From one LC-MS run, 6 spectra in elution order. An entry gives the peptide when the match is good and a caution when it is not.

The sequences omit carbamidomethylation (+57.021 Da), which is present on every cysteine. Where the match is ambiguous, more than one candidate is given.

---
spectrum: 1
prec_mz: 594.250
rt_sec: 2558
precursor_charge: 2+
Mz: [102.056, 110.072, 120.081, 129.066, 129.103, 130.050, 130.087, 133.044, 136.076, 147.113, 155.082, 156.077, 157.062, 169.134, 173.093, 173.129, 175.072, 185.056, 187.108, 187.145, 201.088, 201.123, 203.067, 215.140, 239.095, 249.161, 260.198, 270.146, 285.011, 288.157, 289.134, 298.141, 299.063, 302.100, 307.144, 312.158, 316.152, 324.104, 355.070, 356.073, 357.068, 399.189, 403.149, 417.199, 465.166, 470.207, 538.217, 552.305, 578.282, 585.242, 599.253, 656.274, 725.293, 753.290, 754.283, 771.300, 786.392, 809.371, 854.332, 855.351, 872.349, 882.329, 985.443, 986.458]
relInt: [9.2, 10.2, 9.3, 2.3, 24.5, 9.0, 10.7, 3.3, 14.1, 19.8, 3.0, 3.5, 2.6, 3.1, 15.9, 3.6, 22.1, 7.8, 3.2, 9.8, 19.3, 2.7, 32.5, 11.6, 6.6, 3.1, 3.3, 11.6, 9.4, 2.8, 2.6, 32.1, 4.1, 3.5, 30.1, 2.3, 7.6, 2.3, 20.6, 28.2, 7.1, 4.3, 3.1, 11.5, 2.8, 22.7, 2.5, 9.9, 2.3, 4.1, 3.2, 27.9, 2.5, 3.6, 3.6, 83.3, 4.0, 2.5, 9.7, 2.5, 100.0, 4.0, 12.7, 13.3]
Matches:
* DSLTN[Deamidated]GEYCK [0.99]
Fragment matches:
m/z 147.113: y1
m/z 307.144: y2
m/z 470.207: y3
m/z 599.253: y4
m/z 656.274: y5
m/z 771.300: y6
m/z 872.349: y7
m/z 203.067: b2
m/z 316.152: b3
m/z 417.199: b4
m/z 129.103: y1-H2O
m/z 130.087: y1-NH3
m/z 289.134: y2-H2O
m/z 753.290: y6-H2O
m/z 854.332: y7-H2O
m/z 185.056: b2-H2O
m/z 298.141: b3-H2O
m/z 399.189: b4-H2O
m/z 175.072: a2
m/z 288.157: a3
m/z 585.242: precursor-H2O^2
m/z 173.129: internal SL-CO
m/z 187.145: internal LT-CO
m/z 201.123: internal SL
m/z 215.140: internal LT
m/z 302.100: internal N[Deamidated]GE
m/z 324.104: internal YC
m/z 403.149: internal TN[Deamidated]GE
m/z 465.166: internal N[Deamidated]GEY
m/z 102.056: E immonium
m/z 133.044: C(cam) immonium
m/z 136.076: Y immonium

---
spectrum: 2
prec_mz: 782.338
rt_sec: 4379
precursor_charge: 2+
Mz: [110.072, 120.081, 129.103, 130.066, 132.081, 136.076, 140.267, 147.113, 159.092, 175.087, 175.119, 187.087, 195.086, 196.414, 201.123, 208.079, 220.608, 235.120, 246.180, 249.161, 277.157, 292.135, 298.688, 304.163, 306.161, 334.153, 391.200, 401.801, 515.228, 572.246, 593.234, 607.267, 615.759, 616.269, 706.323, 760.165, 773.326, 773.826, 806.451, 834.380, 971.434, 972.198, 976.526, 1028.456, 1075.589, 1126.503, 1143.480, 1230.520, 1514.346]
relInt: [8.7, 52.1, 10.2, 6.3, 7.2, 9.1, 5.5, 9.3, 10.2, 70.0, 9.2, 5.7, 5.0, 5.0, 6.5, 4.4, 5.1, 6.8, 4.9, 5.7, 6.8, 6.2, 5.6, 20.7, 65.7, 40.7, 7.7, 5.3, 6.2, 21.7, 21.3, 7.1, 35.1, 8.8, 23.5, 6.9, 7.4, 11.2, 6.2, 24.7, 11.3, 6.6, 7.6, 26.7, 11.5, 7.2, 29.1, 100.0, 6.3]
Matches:
* FWSN[Deamidated]GHQLCEER [0.99]
Fragment matches:
m/z 175.119: y1
m/z 304.163: y2
m/z 706.323: y5
m/z 834.380: y6
m/z 1028.456: y8
m/z 1143.480: y9
m/z 572.246: y9^2
m/z 1230.520: y10
m/z 615.759: y10^2
m/z 334.153: b2
m/z 593.234: b5
m/z 971.434: b8
m/z 306.161: a2
m/z 773.326: precursor-H2O^2
m/z 773.826: precursor-NH3^2
m/z 195.086: internal GH
m/z 110.072: H immonium
m/z 120.081: F immonium
m/z 159.092: W immonium

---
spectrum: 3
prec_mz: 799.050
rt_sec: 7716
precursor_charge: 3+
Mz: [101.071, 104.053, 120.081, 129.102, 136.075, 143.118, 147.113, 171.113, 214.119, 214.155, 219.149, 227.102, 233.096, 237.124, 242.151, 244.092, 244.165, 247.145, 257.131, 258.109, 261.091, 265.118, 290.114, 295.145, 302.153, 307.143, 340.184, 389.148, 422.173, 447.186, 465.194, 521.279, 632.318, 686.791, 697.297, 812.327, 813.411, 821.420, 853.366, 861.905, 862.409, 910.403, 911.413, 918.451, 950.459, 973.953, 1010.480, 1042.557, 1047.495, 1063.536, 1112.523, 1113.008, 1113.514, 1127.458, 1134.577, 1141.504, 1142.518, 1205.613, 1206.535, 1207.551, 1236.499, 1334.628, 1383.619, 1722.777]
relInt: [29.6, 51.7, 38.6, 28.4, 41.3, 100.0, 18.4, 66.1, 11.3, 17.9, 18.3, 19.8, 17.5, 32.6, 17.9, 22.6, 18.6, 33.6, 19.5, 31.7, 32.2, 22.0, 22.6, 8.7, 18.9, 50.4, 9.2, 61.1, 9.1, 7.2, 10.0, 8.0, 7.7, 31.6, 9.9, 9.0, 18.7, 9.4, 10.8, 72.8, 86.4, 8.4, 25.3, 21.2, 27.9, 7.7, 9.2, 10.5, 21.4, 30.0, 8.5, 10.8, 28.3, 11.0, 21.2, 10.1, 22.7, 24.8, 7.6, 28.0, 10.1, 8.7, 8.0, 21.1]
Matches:
* AVMEQIPEIQKDSLDQFDCK picked at isotope +1 [0.80]
* AVMEQ[Deamidated]IPEIQKDSLDQFDCK [0.10]
A deamidated peptide is hard to tell from a heavier isotope of the unmodified one.
Fragment matches (top candidate):
m/z 147.113: y1
m/z 307.143: y2
m/z 422.173: y3
m/z 697.297: y5
m/z 812.327: y6
m/z 1127.458: y9
m/z 1383.619: y11
m/z 861.905: y14^2
m/z 918.451: y15^2
m/z 1112.523: y18^2
m/z 171.113: b2
m/z 302.153: b3
m/z 129.102: y1-H2O
m/z 290.114: y2-NH3
m/z 973.953: y16-NH3^2
m/z 143.118: a2
m/z 340.184: internal IPE
m/z 389.148: internal MEQ
m/z 101.071: Q immonium
m/z 104.053: M immonium
m/z 120.081: F immonium
m/z 862.409: y14^2 iso1

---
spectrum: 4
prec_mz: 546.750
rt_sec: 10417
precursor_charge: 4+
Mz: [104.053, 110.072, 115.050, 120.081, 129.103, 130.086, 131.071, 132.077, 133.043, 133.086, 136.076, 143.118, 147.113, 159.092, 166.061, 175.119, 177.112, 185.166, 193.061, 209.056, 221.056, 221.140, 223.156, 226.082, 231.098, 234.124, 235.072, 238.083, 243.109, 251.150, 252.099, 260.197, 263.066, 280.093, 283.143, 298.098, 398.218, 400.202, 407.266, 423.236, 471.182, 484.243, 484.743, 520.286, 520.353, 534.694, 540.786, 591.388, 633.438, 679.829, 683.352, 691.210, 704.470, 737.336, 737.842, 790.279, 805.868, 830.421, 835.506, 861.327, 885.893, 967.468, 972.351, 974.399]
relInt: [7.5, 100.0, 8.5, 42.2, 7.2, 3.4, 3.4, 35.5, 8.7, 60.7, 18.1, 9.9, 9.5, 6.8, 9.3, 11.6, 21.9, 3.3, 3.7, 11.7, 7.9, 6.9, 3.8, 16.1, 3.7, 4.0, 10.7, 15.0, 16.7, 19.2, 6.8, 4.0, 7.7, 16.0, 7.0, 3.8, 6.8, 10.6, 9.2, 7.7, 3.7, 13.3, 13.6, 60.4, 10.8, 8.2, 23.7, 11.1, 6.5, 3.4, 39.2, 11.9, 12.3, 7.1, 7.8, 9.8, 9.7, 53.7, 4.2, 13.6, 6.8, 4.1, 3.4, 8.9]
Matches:
* NQAVCHDYDIHFYPTFR picked at isotope +1 [0.90]
Fragment matches:
m/z 175.119: y1
m/z 423.236: y3
m/z 520.286: y4
m/z 683.352: y5
m/z 830.421: y6
m/z 484.243: y7^2
m/z 540.786: y8^2
m/z 679.829: y10^2
m/z 805.868: y12^2
m/z 885.893: y13^2
m/z 243.109: b2
m/z 226.082: b2-NH3
m/z 223.156: internal IH-CO
m/z 251.150: internal IH
m/z 298.098: internal CH
m/z 398.218: internal IHF
m/z 110.072: H immonium
m/z 120.081: F immonium
m/z 133.043: C(cam) immonium
m/z 136.076: Y immonium
m/z 484.743: y7^2 iso1

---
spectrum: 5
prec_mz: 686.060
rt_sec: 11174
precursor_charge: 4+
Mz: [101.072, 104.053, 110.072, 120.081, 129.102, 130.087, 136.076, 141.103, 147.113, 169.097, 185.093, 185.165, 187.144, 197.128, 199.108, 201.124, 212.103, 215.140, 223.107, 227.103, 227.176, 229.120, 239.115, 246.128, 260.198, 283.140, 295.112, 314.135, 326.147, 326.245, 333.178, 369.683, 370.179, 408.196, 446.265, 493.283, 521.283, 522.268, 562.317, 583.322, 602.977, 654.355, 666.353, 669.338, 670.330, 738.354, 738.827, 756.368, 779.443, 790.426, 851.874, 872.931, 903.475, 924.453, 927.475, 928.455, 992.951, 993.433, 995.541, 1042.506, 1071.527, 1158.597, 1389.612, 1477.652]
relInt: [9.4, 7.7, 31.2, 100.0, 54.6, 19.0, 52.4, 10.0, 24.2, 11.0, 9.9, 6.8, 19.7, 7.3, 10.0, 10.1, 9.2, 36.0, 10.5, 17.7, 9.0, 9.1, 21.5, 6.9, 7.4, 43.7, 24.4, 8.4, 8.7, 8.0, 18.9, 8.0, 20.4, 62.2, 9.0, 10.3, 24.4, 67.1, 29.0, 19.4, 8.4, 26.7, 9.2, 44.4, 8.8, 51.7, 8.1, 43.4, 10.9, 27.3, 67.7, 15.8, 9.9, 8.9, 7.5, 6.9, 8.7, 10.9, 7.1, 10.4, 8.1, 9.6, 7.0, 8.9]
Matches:
* HTSPVFSPAN[Deamidated]PESSMEDCLAHLGEK [0.95]
Fragment matches:
m/z 147.113: y1
m/z 333.178: y3
m/z 446.265: y4
m/z 583.322: y5
m/z 654.355: y6
m/z 927.475: y8
m/z 1042.506: y9
m/z 1389.612: y12
m/z 738.827: y13^2
m/z 851.874: y15^2
m/z 993.433: y18^2
m/z 239.115: b2
m/z 326.147: b3
m/z 212.103: b4^2
m/z 522.268: b5
m/z 669.338: b6
m/z 756.368: b7
m/z 924.453: b9
m/z 129.102: y1-H2O
m/z 130.087: y1-NH3
m/z 738.354: b7-H2O
m/z 369.683: b7-H2O^2
m/z 141.103: internal PA-CO
m/z 169.097: internal PA
m/z 185.093: internal SP
m/z 197.128: internal PV
m/z 199.108: internal PE-CO
m/z 227.103: internal PE
m/z 314.135: internal PES
m/z 104.053: M immonium
m/z 110.072: H immonium
m/z 120.081: F immonium

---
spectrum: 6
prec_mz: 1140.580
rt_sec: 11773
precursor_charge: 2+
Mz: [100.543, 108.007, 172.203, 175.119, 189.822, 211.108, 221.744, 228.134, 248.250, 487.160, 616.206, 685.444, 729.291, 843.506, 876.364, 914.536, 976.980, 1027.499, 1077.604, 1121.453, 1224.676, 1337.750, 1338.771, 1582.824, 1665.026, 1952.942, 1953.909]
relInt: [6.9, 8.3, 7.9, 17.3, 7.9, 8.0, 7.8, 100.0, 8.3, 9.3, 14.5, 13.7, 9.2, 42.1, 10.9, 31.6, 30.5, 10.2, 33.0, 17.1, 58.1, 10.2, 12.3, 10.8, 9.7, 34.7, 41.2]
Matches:
* VQVPNCDEIFYAGTGNLLLR picked at isotope +1 [0.90]
Fragment matches:
m/z 175.119: y1
m/z 685.444: y6
m/z 843.506: y8
m/z 914.536: y9
m/z 1077.604: y10
m/z 1224.676: y11
m/z 1337.750: y12
m/z 1952.942: y17
m/z 976.980: y17^2
m/z 228.134: b2
m/z 211.108: b2-NH3
m/z 487.160: internal PNCD
m/z 616.206: internal PNCDE
m/z 729.291: internal PNCDEI

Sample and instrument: Taxon: Homo sapiens. Recorded for this sample: material: cell line. Digested with trypsin. Fragmentation was carried out by HCD.